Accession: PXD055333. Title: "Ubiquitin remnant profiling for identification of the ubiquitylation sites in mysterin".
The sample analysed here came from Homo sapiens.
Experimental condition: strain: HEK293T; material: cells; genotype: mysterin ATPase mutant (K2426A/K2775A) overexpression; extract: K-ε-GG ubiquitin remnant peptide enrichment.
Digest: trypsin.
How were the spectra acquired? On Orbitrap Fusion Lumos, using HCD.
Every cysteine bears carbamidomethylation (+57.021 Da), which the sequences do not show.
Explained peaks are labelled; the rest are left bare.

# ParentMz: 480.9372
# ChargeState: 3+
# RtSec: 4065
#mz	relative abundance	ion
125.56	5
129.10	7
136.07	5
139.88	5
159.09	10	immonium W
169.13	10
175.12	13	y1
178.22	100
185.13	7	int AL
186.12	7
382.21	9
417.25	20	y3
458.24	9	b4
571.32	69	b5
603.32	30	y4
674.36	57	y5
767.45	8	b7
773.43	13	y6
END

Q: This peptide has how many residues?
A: 12 residues long.

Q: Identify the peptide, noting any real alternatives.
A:
1. K(gg)SGALPVAWLER (prob. 99%)

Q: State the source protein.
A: GPI-anchor transamidase component GPAA1 (GPAA1, O43292), residues 83 to 94.

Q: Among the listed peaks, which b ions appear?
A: b4, b5 and b7.